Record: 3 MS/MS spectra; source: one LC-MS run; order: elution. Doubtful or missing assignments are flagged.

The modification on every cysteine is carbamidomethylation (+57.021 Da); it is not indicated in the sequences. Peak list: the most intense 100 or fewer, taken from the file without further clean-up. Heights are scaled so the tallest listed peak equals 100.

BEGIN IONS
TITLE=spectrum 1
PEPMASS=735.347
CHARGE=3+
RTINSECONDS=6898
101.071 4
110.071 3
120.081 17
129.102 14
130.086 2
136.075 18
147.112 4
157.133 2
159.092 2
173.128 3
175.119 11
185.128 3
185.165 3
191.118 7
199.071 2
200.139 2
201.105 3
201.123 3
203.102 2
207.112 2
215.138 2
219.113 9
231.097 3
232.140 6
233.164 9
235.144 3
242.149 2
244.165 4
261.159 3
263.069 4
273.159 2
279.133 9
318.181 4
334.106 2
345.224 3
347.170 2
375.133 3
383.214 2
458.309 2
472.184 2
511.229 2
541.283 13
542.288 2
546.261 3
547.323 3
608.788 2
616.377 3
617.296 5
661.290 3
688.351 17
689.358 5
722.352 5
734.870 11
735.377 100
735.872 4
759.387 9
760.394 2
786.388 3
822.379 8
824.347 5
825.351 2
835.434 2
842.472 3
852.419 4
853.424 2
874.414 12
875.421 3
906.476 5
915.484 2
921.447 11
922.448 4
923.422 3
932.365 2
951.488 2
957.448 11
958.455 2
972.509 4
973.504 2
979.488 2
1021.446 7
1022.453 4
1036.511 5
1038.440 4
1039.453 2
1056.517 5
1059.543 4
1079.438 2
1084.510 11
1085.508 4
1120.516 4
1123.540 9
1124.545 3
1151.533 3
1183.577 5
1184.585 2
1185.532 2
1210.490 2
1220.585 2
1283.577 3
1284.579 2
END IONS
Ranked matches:
1. QYAALCDIYVMDAFGTAHR at M+2 [very likely, 85%]
PTMs: only the fixed ones
Explained intensity: 22%
Bond coverage: 6 of 18
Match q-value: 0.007
Order not fixed by the main ion series: Q1-M11, G15-T16, A17-H18
Fragment assignments:
101.071 → a1
110.071 → imm. H
120.081 → imm. F
136.075 → imm. Y
175.119 → y1
383.214 → y3
541.283 → y5
542.288 → y5 isotope
688.351 → y6
689.358 → y6 isotope
759.387 → y7
760.394 → y7 isotope
874.414 → y8
875.421 → y8 isotope

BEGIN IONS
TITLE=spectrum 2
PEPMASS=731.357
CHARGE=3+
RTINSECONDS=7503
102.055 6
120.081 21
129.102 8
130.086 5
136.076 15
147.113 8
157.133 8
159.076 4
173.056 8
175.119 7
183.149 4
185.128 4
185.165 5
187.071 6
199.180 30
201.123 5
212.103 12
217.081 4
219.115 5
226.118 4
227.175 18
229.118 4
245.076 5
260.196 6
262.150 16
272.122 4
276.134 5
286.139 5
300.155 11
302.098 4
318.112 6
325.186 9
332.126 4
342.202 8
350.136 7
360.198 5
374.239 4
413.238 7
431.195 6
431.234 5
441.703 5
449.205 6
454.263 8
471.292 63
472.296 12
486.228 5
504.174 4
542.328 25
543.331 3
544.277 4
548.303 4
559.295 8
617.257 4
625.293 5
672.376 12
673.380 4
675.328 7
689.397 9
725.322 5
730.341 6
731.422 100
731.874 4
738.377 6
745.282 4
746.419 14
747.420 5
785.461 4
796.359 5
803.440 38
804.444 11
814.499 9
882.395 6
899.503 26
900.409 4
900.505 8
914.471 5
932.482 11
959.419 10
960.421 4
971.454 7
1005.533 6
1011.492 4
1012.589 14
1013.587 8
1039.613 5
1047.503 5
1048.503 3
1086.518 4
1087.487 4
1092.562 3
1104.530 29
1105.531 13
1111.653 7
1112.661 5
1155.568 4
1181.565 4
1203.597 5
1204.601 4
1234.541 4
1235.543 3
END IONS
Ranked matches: none found

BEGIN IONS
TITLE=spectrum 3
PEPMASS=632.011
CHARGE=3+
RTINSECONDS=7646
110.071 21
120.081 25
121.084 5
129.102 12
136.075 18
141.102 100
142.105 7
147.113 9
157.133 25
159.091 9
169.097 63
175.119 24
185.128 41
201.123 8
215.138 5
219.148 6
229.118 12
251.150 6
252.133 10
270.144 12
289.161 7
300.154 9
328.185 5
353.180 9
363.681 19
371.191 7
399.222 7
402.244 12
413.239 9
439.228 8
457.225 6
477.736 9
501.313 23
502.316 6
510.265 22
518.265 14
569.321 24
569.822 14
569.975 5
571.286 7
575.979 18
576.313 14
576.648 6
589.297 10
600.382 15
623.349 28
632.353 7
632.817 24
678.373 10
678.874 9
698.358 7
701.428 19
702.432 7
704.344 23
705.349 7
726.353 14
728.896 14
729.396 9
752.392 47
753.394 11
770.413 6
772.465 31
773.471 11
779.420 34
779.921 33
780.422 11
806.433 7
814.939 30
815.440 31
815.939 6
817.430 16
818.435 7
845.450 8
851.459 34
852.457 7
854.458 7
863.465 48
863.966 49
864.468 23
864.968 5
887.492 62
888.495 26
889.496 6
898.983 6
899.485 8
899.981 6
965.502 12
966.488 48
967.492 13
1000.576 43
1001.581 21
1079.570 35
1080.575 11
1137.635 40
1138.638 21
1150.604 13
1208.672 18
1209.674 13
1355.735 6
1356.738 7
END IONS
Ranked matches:
1. PAPATTFAHLDATVVLNR [near certain, 99%]
PTMs: none
Explained intensity: 65%
Bond coverage: 17 of 17
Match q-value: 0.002
Order not fixed by the main ion series: none
Fragment assignments:
110.071 → imm. H
120.081 → imm. F
121.084 → imm. F isotope
141.102 → a2
142.105 → a2 isotope
169.097 → b2
175.119 → y1
201.123 → int. TV
229.118 → int. LD
251.150 → int. HL
252.133 → int. PAT-H2O
270.144 → int. PAT
289.161 → y2
300.154 → int. LDA
371.191 → int. PATT
402.244 → y3
501.313 → y4
502.316 → y4 isotope
569.321 → y10++
569.822 → y10++ isotope
575.979 → y16+++
576.313 → y16+++ isotope
576.648 → y16+++ 2nd isotope
589.297 → int. PATTFA
600.382 → y5
678.373 → y12++
678.874 → y12++ isotope
701.428 → y6
702.432 → y6 isotope
728.896 → y13++
729.396 → y13++ isotope
770.413 → y14-H2O++
772.465 → y7
773.471 → y7 isotope
779.420 → y14++
779.921 → y14++ isotope
780.422 → y14++ 2nd isotope
806.433 → y15-NH3++
814.939 → y15++
815.440 → y15++ isotope
815.939 → y15++ 2nd isotope
854.458 → y16-H2O++
863.465 → y16++
863.966 → y16++ isotope
864.468 → y16++ 2nd isotope
864.968 → y16++ 3rd isotope
887.492 → y8
888.495 → y8 isotope
889.496 → y8 2nd isotope
898.983 → y17++
899.485 → y17++ isotope
899.981 → y17++ 2nd isotope
1000.576 → y9
1001.581 → y9 isotope
1137.635 → y10
1138.638 → y10 isotope
1208.672 → y11
1209.674 → y11 isotope
1355.735 → y12
1356.738 → y12 isotope

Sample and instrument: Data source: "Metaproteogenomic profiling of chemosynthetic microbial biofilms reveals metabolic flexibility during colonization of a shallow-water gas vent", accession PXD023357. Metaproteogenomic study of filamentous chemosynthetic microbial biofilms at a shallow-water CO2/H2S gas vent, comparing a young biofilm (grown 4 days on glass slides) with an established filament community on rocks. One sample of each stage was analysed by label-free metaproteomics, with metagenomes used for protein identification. Sample details: organism: microbial mat metagenome (Epsilon- and Gammaproteobacteria); material: filamentous microbial biofilm; setting: shallow-water marine gas vent, about 3 m depth; extract: total protein, Laemmli buffer and urea, in-gel trypsin digest; method: label-free nanoLC-MS/MS, C18, Q Exactive HF, data-dependent acquisition. The proteins underwent trypsin digestion.